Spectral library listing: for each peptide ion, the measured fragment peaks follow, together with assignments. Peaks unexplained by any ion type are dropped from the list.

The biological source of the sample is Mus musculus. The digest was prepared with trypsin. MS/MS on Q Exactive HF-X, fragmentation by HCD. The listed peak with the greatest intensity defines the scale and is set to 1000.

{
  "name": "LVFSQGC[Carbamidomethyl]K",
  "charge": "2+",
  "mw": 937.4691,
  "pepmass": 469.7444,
  "productMz": [726.3252,185.1653,120.0813,213.1600,579.2567,129.1026,364.1639,575.3175,147.1133,307.1445,492.2227,475.1985,101.0717,708.3121,130.0867],
  "I": [1000,938,310,280,277,225,178,120,104,81,72,67,67,52,40],
  "ion": ["y6","a2","imm. F","b2","y5","y1-H2O","y3","b5","y1","y2","y4","y4-NH3","imm. Q","y6-H2O","y1-NH3"]
}
Confidence in the match: very strong

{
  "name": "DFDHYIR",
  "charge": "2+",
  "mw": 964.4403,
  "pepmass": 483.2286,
  "productMz": [110.0717,120.0812,235.1079,175.1194,136.0759,703.3537,571.3029,294.6666,588.3268,451.2673,352.1803,425.7142,263.1024,288.2030],
  "I": [1000,831,803,799,604,488,455,428,420,398,315,241,222,175],
  "ion": ["imm. H","imm. F","a2","y1","imm. Y","y5","y4-NH3","y4++","y4","y3","y5++","y6++","b2","y2"]
}
Confidence in the match: very strong